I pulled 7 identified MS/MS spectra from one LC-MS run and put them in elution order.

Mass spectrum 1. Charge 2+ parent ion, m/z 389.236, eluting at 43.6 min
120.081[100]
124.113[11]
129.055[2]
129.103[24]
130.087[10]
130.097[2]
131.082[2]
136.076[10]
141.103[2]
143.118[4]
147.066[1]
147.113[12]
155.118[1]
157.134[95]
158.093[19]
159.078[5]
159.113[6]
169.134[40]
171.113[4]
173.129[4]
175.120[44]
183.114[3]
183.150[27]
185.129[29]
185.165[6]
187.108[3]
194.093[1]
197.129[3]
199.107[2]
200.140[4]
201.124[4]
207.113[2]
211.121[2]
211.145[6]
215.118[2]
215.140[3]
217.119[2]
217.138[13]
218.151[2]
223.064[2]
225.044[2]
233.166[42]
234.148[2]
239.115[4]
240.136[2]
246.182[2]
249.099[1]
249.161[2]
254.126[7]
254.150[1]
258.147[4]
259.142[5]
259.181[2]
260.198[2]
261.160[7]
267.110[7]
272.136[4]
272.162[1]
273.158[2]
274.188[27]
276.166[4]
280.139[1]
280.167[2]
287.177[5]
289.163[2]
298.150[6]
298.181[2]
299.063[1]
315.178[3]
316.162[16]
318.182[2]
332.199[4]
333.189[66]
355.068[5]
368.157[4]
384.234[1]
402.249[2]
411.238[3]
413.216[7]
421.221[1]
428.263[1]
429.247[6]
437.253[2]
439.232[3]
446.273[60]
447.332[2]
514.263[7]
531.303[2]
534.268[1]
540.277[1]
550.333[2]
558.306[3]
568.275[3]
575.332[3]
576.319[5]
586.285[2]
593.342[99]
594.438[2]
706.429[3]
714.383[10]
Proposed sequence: ALFIGTR
Assignment confidence: 99%
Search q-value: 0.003
Precursor neutral mass: 776.457 Da
Fragment matches:
120.081: Imm-F
593.342: y(5)
157.134: a(2)
333.189: y(3)
446.273: y(4)
175.120: y(1)
233.166: internal LF-28
185.129: b(2)
158.093: y(1)-17
316.162: y(3)-17
261.160: internal LF
429.247: y(4)-17
159.078: internal GT
259.142: y(2)-17
576.319: y(5)-17
276.166: y(2)
143.118: internal IG-28
171.113: internal IG
332.199: b(3)
315.178: y(3)-18
706.429: y(6)
575.332: y(5)-18
318.182: internal FIG
131.082: internal GT-28
428.263: y(4)-18
272.162: internal IGT
254.150: internal IGT-18

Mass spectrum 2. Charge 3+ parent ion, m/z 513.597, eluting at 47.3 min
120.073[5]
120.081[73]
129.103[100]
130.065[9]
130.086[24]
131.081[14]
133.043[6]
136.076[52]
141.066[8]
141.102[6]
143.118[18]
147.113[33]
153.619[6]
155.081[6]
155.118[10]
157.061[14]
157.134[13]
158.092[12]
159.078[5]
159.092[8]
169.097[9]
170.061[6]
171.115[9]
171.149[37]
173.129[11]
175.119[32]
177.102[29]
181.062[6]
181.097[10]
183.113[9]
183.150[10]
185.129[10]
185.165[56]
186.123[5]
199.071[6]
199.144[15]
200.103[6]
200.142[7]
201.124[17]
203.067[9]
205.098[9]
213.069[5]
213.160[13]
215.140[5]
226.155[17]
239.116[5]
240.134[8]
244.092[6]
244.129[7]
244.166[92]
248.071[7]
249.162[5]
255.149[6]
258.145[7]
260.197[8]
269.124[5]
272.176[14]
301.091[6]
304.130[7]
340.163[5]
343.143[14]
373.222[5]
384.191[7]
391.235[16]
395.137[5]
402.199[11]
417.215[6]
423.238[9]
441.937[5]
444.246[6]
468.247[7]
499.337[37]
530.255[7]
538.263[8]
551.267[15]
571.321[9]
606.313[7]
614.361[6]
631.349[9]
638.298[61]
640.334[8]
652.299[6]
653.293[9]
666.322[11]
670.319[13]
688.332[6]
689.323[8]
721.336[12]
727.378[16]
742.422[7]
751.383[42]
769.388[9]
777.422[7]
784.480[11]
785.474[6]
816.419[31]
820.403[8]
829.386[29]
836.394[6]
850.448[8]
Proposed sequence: SDKAQGTVISC[Carbamidomethyl]FPK with an M+1 precursor
Assignment confidence: 99%
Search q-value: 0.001
Precursor neutral mass: 1537.769 Da (M+1 peak)
Fragment matches:
129.103: y(1)-18
244.166: y(2)
120.081: Imm-F
638.298: y(5)
751.383: y(6)
147.113: y(1)
130.086: y(1)-17
226.155: y(2)-18
391.235: y(3)
551.267: y(4)
670.319: b(7)-18
402.199: b(4)
203.067: b(2)
769.388: b(8)-18
850.448: y(7)
240.134: internal GTV-18
258.145: internal GTV
384.191: b(4)-18
530.255: b(5)
688.332: b(7)
417.215: y(7)-17^2+
133.043: Imm-C(cam)
373.222: y(3)-18
395.137: internal SC[Carbamidomethyl]F

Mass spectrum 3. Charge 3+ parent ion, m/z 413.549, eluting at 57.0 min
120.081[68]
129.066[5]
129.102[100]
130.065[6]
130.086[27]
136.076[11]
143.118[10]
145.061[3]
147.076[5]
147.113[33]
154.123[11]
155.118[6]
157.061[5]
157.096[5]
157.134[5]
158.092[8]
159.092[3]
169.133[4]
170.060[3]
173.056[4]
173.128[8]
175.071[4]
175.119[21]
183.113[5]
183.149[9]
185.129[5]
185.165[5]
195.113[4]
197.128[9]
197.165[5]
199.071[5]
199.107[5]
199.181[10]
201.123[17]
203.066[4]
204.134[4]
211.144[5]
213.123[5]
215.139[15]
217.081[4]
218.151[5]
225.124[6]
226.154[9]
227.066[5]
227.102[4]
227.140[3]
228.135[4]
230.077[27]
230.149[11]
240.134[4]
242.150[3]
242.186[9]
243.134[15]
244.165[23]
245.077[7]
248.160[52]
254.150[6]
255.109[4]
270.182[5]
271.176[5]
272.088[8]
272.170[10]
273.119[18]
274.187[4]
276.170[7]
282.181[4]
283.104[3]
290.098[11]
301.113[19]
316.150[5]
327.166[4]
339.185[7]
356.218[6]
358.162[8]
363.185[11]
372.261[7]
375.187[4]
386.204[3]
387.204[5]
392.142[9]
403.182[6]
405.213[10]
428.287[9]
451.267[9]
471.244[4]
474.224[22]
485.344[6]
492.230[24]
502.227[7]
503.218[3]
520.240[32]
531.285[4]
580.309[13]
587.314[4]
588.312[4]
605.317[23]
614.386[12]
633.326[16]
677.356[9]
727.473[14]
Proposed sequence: KFEDILEDTK with an M+1 precursor
Assignment confidence: 99%
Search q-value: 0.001
Precursor neutral mass: 1237.625 Da (M+1 peak)
Fragment matches:
129.102: y(1)-18
120.081: Imm-F
248.160: y(2)
147.113: y(1)
520.240: b(4)
130.086: y(1)-17
492.230: y(4)
605.317: y(5)
474.224: y(4)-18
633.326: b(5)
363.185: y(3)
230.149: y(2)-18
405.213: b(3)
392.142: internal FED
358.162: internal EDI
276.170: b(2)
502.227: b(4)-18
356.218: internal ILE
387.204: b(3)-18
471.244: internal EDIL
503.218: b(4)-17

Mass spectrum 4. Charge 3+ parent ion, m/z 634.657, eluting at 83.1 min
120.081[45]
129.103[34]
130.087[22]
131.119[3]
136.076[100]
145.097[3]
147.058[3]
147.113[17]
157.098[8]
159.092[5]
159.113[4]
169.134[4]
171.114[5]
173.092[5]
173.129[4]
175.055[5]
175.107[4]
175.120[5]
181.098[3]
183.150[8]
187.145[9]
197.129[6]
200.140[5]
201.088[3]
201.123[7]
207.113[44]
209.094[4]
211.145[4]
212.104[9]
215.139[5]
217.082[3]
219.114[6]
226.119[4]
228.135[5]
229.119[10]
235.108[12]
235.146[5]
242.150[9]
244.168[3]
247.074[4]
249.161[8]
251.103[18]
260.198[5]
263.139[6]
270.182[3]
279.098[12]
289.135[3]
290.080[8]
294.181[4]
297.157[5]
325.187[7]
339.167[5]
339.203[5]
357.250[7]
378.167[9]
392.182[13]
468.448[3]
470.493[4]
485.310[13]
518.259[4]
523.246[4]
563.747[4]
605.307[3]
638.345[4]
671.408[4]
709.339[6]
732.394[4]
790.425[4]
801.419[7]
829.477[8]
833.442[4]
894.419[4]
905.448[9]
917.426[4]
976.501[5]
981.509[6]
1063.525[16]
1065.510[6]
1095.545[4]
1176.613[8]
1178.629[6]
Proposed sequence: AYIDYVLSDENKETIK with an M+1 precursor
Assignment confidence: 90%
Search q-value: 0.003
Precursor neutral mass: 1900.949 Da (M+1 peak)
Fragment matches:
136.076: Imm-Y
207.113: a(2)
129.103: y(1)-18
130.087: y(1)-17
147.113: y(1)
1063.525: y(9)
392.182: internal YID
235.108: b(2)
378.167: internal DYV
1176.613: y(10)
976.501: y(8)
260.198: y(2)
638.345: y(11)^2+

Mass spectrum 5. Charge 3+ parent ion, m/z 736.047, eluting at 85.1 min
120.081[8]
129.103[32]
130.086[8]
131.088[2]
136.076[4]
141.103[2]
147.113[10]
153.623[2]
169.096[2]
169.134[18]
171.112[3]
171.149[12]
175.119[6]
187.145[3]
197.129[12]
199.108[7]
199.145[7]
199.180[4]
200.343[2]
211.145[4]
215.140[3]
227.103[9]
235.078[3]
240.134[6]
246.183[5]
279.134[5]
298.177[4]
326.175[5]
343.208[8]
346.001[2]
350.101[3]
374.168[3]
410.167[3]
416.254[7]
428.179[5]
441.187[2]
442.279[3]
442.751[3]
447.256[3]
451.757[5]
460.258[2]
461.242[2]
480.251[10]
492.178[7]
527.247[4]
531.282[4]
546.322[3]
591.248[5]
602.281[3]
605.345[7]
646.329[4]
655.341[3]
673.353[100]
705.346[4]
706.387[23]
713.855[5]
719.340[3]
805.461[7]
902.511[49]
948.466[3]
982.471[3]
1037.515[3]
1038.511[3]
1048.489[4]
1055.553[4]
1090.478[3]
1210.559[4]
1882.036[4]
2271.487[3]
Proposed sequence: VPEFNEESEKIPVTYVPAR with an M+2 precursor
Assignment confidence: 98%
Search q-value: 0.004
Precursor neutral mass: 2205.119 Da (M+2 peak)
Fragment matches:
902.511: y(8)
706.387: y(6)
169.134: a(2)
197.129: b(2)
343.208: y(3)
120.081: Imm-F
605.345: y(5)
805.461: y(7)
175.119: y(1)
326.175: b(3)
451.757: y(8)^2+
298.177: a(3)
136.076: Imm-Y
442.279: y(4)
442.751: y(8)-18^2+
461.242: internal PVTY

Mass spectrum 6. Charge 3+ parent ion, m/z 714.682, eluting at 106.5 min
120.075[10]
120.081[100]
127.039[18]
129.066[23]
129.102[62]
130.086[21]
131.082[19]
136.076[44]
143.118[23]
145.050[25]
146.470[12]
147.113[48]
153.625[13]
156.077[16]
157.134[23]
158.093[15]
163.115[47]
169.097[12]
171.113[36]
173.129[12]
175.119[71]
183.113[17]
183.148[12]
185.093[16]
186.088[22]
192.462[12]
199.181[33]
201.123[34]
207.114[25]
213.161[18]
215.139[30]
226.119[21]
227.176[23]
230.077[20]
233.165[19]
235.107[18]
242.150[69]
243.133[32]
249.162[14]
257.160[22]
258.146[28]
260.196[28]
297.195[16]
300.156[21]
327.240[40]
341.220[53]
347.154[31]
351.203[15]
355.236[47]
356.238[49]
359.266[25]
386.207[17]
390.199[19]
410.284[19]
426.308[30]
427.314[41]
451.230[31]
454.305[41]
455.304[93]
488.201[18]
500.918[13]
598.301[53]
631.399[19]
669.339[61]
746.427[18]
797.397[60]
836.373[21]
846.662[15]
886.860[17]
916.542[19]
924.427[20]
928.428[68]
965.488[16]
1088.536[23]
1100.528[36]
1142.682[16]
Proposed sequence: LSGQINKDDEIMQAFFER with an M+1 precursor
Assignment confidence: 99%
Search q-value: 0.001
Precursor neutral mass: 2141.024 Da (M+1 peak)
Fragment matches:
120.081: Imm-F
175.119: y(1)
928.428: y(7)
669.339: y(5)
797.397: y(6)
598.301: y(4)
1100.528: b(10)
201.123: b(2)
451.230: y(3)
258.146: b(3)
226.119: y(3)^2+
390.199: y(6)-18^2+
488.201: internal KDDE
183.113: b(2)-18
386.207: b(4)
158.093: y(1)-17
173.129: a(2)

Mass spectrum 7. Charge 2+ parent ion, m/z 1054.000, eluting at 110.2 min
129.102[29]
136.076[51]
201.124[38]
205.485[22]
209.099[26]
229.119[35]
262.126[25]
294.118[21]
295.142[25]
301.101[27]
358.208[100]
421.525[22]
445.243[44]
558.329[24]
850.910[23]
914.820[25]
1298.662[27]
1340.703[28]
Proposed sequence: DLGTYEESYDYLVLSPGGK with an M+1 precursor
Assignment confidence: 90%
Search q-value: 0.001
Precursor neutral mass: 2105.985 Da (M+1 peak)
Fragment matches:
358.208: y(4)
136.076: Imm-Y
445.243: y(5)
201.124: a(2)
229.119: b(2)
129.102: y(1)-18
1298.662: y(12)
558.329: y(6)

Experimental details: A chain-elongating enrichment culture dominated by Clostridium kluyveri was grown in batch bioreactors with ethanol as the only substrate (or with added acetate or butyrate) to test whether the catabolic stoichiometry shifts, for example to direct ethanol-to-hexanoate conversion. Whole-cell shotgun proteomics compared biomass from the inoculum with samples taken at the start of later metabolic phases of the ethanol-only batch, each injected in technical replicate. Recorded for this sample: organism: Clostridium kluyveri-dominated enrichment culture; material: cell pellet; medium: mineral medium. Proteolysis: trypsin. Instrument used: Q Exactive. Fragmentation used: HCD.